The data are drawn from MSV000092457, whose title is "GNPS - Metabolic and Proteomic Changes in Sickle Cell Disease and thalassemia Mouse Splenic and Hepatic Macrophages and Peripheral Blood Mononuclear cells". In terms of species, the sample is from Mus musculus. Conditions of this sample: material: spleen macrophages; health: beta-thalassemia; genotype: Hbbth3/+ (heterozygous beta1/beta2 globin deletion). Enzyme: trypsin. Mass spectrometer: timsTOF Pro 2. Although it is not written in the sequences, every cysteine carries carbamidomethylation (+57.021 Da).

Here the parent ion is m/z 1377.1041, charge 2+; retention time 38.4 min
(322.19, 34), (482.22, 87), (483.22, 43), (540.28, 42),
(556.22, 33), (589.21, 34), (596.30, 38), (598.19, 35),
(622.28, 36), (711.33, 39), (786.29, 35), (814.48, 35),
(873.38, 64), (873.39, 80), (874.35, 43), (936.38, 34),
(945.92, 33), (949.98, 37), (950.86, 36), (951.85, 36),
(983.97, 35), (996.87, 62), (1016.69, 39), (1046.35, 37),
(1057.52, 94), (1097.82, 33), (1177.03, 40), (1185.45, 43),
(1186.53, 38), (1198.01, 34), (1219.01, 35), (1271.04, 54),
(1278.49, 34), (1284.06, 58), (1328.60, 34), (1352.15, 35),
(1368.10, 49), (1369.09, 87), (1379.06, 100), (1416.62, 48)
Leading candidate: LVENTDETYCIDNEALYDICFR, probability 60%; alternatively another sequence or form, probability 40%
Identified fragments: {"322.19": "y2", "482.22": "y3", "873.39": "y6", "1057.52": "y8", "1271.04": "y20²⁺", "1198.01": "y19-NH3²⁺", "1368.10": "precursor-H2O²⁺"}